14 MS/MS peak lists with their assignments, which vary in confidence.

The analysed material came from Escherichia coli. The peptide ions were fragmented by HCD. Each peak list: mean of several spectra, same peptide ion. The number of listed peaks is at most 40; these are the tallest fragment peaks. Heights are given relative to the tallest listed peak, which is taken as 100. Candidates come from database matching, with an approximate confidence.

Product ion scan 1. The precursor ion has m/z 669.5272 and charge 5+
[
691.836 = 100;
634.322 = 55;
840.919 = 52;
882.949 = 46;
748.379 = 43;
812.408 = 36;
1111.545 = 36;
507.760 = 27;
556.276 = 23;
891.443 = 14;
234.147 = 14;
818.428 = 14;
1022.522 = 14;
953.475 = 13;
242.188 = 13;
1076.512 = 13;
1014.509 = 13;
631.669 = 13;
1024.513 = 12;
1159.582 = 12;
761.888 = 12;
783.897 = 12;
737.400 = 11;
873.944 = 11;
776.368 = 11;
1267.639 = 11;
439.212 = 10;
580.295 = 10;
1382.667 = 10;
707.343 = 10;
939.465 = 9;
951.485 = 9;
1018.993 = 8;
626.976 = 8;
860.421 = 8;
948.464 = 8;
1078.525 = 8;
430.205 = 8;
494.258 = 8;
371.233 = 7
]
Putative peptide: MKDLSSNTQALTGTNTGGAIDGVSATDRSPYSK
Conf.: 99%
PTMs: none; Chemical formula: C137H227N41O54S; Theoretical neutral mass: 3342.5998 Da; Bonds covered: 16 of 32
Identified fragments: 234.147 = y2 | 430.205 = b8-H2O++ | 439.212 = b8++ | 556.276 = y10++ | 634.322 = y12++ | 691.836 = y13++ | 737.400 = y6 | 748.379 = y14++ | 776.368 = b7 | 783.897 = y15++ | 812.408 = y16++ | 840.919 = y17++ | 891.443 = y18++ | 939.465 = y19-H2O++ | 948.464 = y19++ | 953.475 = y8 | 1018.993 = y21-NH3++ | 1024.513 = y9 | 1076.512 = b10 | 1111.545 = y10 | 1267.639 = y12 | 1382.667 = y13

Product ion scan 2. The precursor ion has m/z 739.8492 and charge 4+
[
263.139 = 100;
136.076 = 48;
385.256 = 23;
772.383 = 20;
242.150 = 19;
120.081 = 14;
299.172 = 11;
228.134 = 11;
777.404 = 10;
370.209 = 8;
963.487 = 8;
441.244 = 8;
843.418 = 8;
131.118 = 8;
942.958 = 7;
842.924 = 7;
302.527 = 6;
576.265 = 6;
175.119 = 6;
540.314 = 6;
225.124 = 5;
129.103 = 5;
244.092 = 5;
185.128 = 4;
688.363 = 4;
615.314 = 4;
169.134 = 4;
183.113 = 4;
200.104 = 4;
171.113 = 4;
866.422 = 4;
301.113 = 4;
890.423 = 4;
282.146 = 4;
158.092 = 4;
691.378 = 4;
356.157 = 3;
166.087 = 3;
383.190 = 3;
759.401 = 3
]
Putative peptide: LQQAVDQTYTQFHSLN(+0.98)GGQNADYIPF
Conf.: 50%
Also possible: LQQAVDQTYTQFHSLNGGQN(+0.98)ADYIPF - 10%
The site of the modification is ambiguous.
Identified fragments, taking the likeliest candidate: 120.081 = imm F | 136.076 = imm Y | 166.087 = y1 | 171.113 = internal AV | 200.104 = internal QA | 225.124 = b2-NH3 | 242.150 = b2 | 244.092 = internal DQ | 263.139 = y2 | 299.172 = internal QAV | 301.113 = internal NAD | 370.209 = b3 | 441.244 = b4 | 540.314 = b5

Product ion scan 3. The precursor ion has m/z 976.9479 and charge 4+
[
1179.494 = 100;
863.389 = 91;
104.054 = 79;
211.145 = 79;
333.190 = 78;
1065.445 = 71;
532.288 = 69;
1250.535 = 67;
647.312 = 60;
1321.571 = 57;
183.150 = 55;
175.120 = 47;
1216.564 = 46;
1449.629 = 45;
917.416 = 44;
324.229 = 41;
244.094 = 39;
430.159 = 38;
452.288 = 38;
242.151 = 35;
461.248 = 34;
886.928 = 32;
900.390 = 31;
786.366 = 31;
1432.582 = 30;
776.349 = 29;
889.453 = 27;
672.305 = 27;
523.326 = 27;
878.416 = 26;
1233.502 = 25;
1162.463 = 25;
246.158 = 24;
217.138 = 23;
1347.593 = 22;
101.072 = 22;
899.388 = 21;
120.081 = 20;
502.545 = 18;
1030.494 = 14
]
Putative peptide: LSNDELNMLGEMIGEQ(+0.98)DIEPLLQAANSDSEDAQSAR
Conf.: 95%
PTMs: deamidation on Q16; Chemical formula: C159H258N44O66S2; Theoretical neutral mass: 3903.7626 Da; Bonds covered: 19 of 35
Identified fragments: 101.072 = imm Q | 104.054 = imm M | 175.120 = y1 | 183.150 = internal PL-CO | 211.145 = internal PL | 242.151 = internal LQ | 246.158 = y2 | 324.229 = internal PLL | 333.190 = y3 | 452.288 = internal PLLQ | 461.248 = y4 | 523.326 = internal PLLQA | 532.288 = y5 | 647.312 = y6 | 776.349 = y7 | 786.366 = b7 | 863.389 = y8 | 878.416 = y17-NH3++ | 886.928 = y17++ | 899.388 = b8-H2O | 900.390 = b8-NH3 | 917.416 = b8 | 1030.494 = b9 | 1065.445 = y10 | 1162.463 = y11-NH3 | 1179.494 = y11 | 1216.564 = b11 | 1233.502 = y12-NH3 | 1250.535 = y12 | 1321.571 = y13 | 1347.593 = b12 | 1449.629 = y14

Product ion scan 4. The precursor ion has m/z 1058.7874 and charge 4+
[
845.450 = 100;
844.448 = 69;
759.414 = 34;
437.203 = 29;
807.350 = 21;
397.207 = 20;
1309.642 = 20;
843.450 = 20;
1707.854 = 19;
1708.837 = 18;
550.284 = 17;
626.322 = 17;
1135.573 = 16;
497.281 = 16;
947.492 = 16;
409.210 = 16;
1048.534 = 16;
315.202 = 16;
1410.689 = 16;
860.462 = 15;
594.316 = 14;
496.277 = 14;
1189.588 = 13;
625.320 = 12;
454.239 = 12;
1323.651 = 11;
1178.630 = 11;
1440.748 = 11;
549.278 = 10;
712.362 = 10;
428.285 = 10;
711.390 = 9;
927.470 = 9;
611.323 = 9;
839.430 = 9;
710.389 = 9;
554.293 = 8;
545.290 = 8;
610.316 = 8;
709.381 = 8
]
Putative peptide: MLPNN(+0.98)KPTATTVTAPVTVPTASTTEPTVSSTSTSTPISTWR
Conf.: 30%
Also possible: MLPN(+0.98)NKPTATTVTAPVTVPTASTTEPTVSSTSTSTPISTWR - 25%
The site of the modification is ambiguous.
Identified fragments, taking the likeliest candidate: 549.278 = y4 | 626.322 = b12-H2O++ | 712.362 = b14-H2O++ | 759.414 = y6 | 860.462 = y7 | 947.492 = y8 | 1048.534 = y9 | 1135.573 = y10 | 1323.651 = y12 | 1410.689 = y13 | 1707.854 = y16 | 1708.837 = y16 isotope

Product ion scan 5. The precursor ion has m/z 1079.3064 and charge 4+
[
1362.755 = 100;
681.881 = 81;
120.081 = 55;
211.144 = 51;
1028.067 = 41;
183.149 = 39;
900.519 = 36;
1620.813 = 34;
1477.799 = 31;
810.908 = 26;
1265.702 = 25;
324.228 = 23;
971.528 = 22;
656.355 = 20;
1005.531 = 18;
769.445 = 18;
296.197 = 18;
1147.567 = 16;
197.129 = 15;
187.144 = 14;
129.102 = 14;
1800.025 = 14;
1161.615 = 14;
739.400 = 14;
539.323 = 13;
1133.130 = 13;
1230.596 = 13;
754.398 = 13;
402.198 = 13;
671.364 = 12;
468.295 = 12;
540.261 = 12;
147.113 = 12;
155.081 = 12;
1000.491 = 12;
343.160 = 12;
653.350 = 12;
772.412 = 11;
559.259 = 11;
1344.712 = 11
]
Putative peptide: LTVEDLTGGNFTITN(+0.98)GGVFGSLMSTPIIN(+0.98)PPQSAILGMHAIK
Conf.: 80%
Also possible: LTVEDLTGGN(+0.98)FTITN(+0.98)GGVFGSLMSTPIINPPQSAILGMHAIK - 10%
The site of the modification is ambiguous.
Identified fragments, taking the likeliest candidate: 120.081 = imm F | 129.102 = y1-H2O | 147.113 = y1 | 183.149 = internal PI-CO | 187.144 = a2 | 197.129 = b2-H2O | 211.144 = internal PI | 296.197 = b3-H2O | 324.228 = internal PII | 468.295 = y4 | 540.261 = b5-H2O | 653.350 = b6-H2O | 656.355 = y6 | 671.364 = b6 | 681.881 = y13++ | 739.400 = y14++ | 754.398 = b7-H2O | 769.445 = y7 | 772.412 = b7 | 1000.491 = b10 | 1147.567 = b11 | 1230.596 = b12-H2O | 1265.702 = y12 | 1362.755 = y13 | 1477.799 = y14

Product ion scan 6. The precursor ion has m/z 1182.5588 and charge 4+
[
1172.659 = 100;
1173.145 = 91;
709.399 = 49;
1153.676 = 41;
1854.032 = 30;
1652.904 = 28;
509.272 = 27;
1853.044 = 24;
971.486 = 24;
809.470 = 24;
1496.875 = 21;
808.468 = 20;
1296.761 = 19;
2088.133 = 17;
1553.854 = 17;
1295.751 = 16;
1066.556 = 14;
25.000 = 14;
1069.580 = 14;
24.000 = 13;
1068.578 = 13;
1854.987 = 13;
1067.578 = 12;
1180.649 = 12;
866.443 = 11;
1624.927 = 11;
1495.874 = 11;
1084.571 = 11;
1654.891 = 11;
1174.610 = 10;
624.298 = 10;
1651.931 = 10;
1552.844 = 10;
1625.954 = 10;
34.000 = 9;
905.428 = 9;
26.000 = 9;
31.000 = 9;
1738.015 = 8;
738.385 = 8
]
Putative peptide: LTNFSNLDPDM(+15.99)LN(+0.98)KPFDPNN(+0.98)DYSIPYIWGATAIGVNGDAVDPK
Conf.: 15%
Also possible: LTNFSNLDPDM(+15.99)LNKPFDPN(+0.98)N(+0.98)DYSIPYIWGATAIGVNGDAVDPK - 15%; LTNFSNLDPDM(+15.99)LN(+0.98)KPFDPN(+0.98)NDYSIPYIWGATAIGVNGDAVDPK - 15%
The site of the modification is ambiguous.
Identified fragments, taking the likeliest candidate: 905.428 = b8 | 971.486 = y10 | 1066.556 = y11-H2O | 1067.578 = y11-NH3 | 1068.578 = y11-NH3 isotope | 1069.580 = y11-NH3 2nd isotope | 1084.571 = y11

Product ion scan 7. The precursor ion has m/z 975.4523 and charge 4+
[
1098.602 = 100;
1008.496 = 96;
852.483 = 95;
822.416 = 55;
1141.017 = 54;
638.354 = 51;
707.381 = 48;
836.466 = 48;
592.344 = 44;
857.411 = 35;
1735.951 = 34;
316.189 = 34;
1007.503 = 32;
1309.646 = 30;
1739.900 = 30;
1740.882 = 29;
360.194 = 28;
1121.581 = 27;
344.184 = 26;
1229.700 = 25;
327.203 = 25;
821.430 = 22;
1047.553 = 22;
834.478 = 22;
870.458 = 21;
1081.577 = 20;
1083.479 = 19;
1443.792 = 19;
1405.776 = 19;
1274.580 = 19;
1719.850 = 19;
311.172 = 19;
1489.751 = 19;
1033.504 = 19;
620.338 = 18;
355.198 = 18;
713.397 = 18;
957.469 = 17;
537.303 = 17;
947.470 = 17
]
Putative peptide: LMPNVAAFNSDNPANPYMEGEVN(+0.98)LGMIWN(+0.98)GSAFVAR
Conf.: 25%
Also possible: LMPNVAAFNSDNPAN(+0.98)PYMEGEVNLGMIWN(+0.98)GSAFVAR - 25%
The site of the modification is ambiguous.
Identified fragments, taking the likeliest candidate: 311.172 = internal PNV | 707.381 = y7 | 822.416 = y8 | 1008.496 = y9 | 1121.581 = y10 | 1274.580 = b12 | 1309.646 = y12

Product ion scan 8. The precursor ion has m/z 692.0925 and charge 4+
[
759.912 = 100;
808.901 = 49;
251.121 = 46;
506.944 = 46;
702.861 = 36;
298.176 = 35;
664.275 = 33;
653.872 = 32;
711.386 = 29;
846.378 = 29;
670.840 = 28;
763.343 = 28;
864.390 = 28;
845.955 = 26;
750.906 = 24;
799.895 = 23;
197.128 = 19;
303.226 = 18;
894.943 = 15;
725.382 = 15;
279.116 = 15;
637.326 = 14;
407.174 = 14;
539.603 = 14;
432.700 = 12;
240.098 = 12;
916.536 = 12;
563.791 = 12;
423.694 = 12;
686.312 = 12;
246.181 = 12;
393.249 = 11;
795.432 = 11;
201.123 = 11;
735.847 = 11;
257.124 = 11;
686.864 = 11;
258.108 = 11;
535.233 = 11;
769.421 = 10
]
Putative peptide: MFQQEVTITAPN(+0.98)GLH(+79.97)TRPAAQFVK
Conf.: 99%
PTMs: deamidation on N12 and phosphorylation on H15; Chemical formula: C120H190N33O38PS; Theoretical neutral mass: 2764.3408 Da; Bonds covered: 12 of 23
Identified fragments: 197.128 = y3++ | 201.123 = internal VT | 240.098 = internal QE-H2O | 246.181 = y2 | 251.121 = a2 | 257.124 = internal QQ | 258.108 = internal QE | 279.116 = b2 | 393.249 = y3 | 407.174 = b3 | 535.233 = b4 | 539.603 = y14+++ | 664.275 = b5 | 702.861 = y12++ | 763.343 = b6 | 799.895 = y14-H2O++ | 808.901 = y14++ | 846.378 = b7-H2O | 864.390 = b7 | 894.943 = y16++ | 916.536 = y8

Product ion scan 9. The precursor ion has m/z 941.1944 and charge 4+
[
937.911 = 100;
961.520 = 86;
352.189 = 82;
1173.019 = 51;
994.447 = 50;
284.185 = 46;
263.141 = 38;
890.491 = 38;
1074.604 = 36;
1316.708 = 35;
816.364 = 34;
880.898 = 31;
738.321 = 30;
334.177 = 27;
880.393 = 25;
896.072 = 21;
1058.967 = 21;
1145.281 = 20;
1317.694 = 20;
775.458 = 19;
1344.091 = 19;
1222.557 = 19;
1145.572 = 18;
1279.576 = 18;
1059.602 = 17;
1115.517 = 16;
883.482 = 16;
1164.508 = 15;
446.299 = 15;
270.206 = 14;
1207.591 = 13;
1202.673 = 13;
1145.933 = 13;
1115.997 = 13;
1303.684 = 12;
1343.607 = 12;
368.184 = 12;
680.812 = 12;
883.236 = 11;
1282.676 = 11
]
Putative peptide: MFNRPNRN(+0.98)DVDDGVQDIQN(+0.98)DVN(+0.98)QLADSLESVLK
Conf.: 30%
Also possible: MFN(+0.98)RPNRNDVDDGVQDIQN(+0.98)DVN(+0.98)QLADSLESVLK - 30%; MFNRPN(+0.98)RNDVDDGVQDIQN(+0.98)DVN(+0.98)QLADSLESVLK - 30%
The site of the modification is ambiguous.
Identified fragments, taking the likeliest candidate: 446.299 = y4 | 680.812 = b11++ | 738.321 = b12++ | 775.458 = y7 | 816.364 = b14++ | 880.393 = b15++ | 880.898 = b15++ isotope | 890.491 = y8 | 937.911 = b16++ | 961.520 = y9 | 994.447 = b17++ | 1074.604 = y10 | 1115.997 = b19++ | 1164.508 = b20-H2O++ | 1202.673 = y11 | 1317.694 = y12 | 1343.607 = b11-NH3

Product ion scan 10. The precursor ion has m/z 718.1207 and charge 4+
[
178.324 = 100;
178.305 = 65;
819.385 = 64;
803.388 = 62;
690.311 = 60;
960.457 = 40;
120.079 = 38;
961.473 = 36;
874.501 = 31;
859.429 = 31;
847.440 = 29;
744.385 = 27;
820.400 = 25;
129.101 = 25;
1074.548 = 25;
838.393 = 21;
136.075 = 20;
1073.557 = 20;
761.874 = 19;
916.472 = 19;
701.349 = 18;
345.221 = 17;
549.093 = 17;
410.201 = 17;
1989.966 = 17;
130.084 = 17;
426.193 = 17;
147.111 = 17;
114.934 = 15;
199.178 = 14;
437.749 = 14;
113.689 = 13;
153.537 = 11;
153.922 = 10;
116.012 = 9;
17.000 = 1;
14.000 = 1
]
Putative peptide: M(+15.99)KDDAIIILDPVNQDVITDGLNN(+0.98)GIR
Conf.: 85%
Also possible: M(+15.99)KDDAIIILDPVNQDVITDGLN(+0.98)NGIR - 5%
The site of the modification is ambiguous.
PTMs: oxidation on M1 and deamidation on N23; Chemical formula: C122H205N33O44S; Theoretical neutral mass: 2868.4539 Da; Bonds covered: 8 of 25
Identified fragments, taking the likeliest candidate: 345.221 = y3 | 426.193 = internal DPVN | 690.311 = b6 | 744.385 = y7 | 803.388 = b7 | 859.429 = y8 | 916.472 = b8 | 960.457 = y9 | 961.473 = y9 isotope | 1073.557 = y10 | 1074.548 = y10 isotope

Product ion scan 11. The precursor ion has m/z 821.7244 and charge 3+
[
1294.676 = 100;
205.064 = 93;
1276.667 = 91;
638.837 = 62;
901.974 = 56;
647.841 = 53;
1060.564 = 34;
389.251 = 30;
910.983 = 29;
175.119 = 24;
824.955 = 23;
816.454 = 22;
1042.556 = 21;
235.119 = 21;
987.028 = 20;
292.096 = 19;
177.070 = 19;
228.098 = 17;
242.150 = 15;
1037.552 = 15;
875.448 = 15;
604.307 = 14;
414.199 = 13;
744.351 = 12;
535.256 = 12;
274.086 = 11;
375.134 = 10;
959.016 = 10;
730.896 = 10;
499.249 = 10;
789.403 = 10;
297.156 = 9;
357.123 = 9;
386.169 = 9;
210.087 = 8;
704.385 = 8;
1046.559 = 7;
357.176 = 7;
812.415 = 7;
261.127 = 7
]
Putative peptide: M(+15.99)GST(+79.97)GIGN(+0.98)GIAIPHGKLEEDTLR
Conf.: 80%
Also possible: M(+15.99)GS(+79.97)TGIGN(+0.98)GIAIPHGKLEEDTLR - 15%
The site of the modification is ambiguous.
Identified fragments, taking the likeliest candidate: 175.119 = y1 | 177.070 = a2 | 205.064 = b2 | 228.098 = b3-CH4SO | 235.119 = internal PH | 242.150 = internal GIA | 274.086 = b3-H2O | 292.096 = b3 | 357.176 = internal N(+0.98)GIA | 375.134 = b4-H3PO4 | 389.251 = y3 | 638.837 = y11-H2O++ | 647.841 = y11++ | 704.385 = y12++ | 730.896 = y13-H2O++ | 744.351 = y6-H2O | 824.955 = y15++ | 875.448 = y7 | 901.974 = y17-H2O++ | 910.983 = y17++ | 959.016 = y18-NH3++ | 987.028 = y19-H2O++ | 1037.552 = y20-H3PO4++ | 1042.556 = y9-H2O | 1060.564 = y9 | 1276.667 = y11-H2O | 1294.676 = y11

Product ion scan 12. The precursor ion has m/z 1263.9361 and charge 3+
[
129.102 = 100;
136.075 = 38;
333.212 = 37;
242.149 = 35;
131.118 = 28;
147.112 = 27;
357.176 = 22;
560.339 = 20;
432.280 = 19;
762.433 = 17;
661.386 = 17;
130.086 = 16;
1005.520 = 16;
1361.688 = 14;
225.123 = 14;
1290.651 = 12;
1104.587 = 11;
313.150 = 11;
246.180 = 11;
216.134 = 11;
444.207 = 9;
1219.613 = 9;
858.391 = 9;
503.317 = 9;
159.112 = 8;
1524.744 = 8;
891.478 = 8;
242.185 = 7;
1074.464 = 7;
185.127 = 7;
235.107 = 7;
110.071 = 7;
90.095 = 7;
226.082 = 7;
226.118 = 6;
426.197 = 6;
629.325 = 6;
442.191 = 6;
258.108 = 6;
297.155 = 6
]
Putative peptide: LQDSKGNDTDTYALKDTN(+0.98)GNLYAADVNETTGAVSVK
Conf.: 85%
Also possible: LQDSKGNDTDTYALKDTNGN(+0.98)LYAADVNETTGAVSVK - 15%
The site of the modification is ambiguous.
PTMs: deamidation on N18; Chemical formula: C159H253N43O64; Theoretical neutral mass: 3788.7865 Da; Bonds covered: 21 of 35
Identified fragments, taking the likeliest candidate: 129.102 = y1-H2O | 130.086 = y1-NH3 | 136.075 = imm Y | 147.112 = y1 | 185.127 = internal AL | 216.134 = internal SK | 225.123 = b2-NH3 | 235.107 = internal YA | 242.149 = b2 | 242.185 = internal LK | 246.180 = y2 | 258.108 = internal AAD | 333.212 = y3 | 357.176 = b3 | 426.197 = b4-H2O | 432.280 = y4 | 444.207 = b4 | 503.317 = y5 | 560.339 = y6 | 629.325 = b6 | 661.386 = y7 | 762.433 = y8 | 858.391 = b8 | 891.478 = y9 | 1005.520 = y10 | 1074.464 = b10 | 1104.587 = y11 | 1219.613 = y12 | 1290.651 = y13 | 1361.688 = y14 | 1524.744 = y15

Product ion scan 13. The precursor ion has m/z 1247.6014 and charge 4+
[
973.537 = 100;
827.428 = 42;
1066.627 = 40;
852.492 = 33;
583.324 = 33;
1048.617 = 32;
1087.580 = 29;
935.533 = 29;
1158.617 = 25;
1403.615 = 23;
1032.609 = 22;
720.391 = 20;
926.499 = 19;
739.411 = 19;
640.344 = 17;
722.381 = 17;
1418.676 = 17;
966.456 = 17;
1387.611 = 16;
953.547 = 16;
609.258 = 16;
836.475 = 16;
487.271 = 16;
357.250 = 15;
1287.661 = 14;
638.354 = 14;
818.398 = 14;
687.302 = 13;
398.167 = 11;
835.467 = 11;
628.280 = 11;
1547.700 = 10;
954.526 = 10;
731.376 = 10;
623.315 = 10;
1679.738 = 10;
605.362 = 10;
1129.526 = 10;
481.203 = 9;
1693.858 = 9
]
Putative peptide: LVGQNQVITIPEGNTQPLEYFAAEYQM(+15.99)GLSNM(+15.99)MEANPGVDTFLPK
Conf.: 60%
Also possible: LVGQNQVITIPEGNTQPLEYFAAEYQM(+15.99)GLSNMM(+15.99)EANPGVDTFLPK - 20%; LVGQNQVITIPEGNTQPLEYFAAEYQMGLSNM(+15.99)M(+15.99)EANPGVDTFLPK - 5%
The site of the modification is ambiguous.
Identified fragments, taking the likeliest candidate: 357.250 = y3 | 398.167 = internal PEGN | 487.271 = y9++ | 605.362 = y5 | 623.315 = b6-NH3 | 640.344 = b6 | 720.391 = y6 | 722.381 = b7-NH3 | 739.411 = b7 | 835.467 = b8-NH3 | 852.492 = b8 | 935.533 = b9-H2O | 953.547 = b9 | 973.537 = y9 | 1048.617 = b10-H2O | 1066.627 = b10 | 1087.580 = y10 | 1158.617 = y11 | 1287.661 = y12 | 1547.700 = y14-H2O

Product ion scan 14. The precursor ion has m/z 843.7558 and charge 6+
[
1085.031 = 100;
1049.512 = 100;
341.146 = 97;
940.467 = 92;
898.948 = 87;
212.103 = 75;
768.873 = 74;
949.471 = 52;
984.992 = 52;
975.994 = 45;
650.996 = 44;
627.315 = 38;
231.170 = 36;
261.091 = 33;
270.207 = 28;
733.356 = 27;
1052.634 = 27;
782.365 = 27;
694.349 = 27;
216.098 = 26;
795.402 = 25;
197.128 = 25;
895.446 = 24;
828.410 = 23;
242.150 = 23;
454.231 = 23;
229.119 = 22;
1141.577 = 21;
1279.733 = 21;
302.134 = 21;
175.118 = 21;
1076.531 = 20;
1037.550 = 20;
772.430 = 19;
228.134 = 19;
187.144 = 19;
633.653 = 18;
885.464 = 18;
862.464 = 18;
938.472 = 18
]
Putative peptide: LSAC(+57.02)HNVLFTGHQAFLTAEALTSISQTTLQNLSNLEKGETC(+57.02)PNELV
Conf.: 90%
PTMs: carbamidomethylation on C4 and carbamidomethylation on C41; Chemical formula: C218H350N60O74S2; Theoretical neutral mass: 5056.4910 Da; Bonds covered: 11 of 45
Identified fragments: 212.103 = internal PN | 216.098 = internal SQ | 228.134 = internal NL | 231.170 = y2 | 242.150 = internal LQ | 302.134 = internal TAE | 341.146 = internal PNE | 454.231 = internal PNEL | 733.356 = b13++ | 768.873 = b14++ | 782.365 = b7 | 895.446 = b8 | 898.948 = b16++ | 940.467 = b17-H2O++ | 949.471 = b17++ | 975.994 = b18-H2O++ | 984.992 = b18++ | 1049.512 = b19++ | 1085.031 = b20++ | 1141.577 = b21++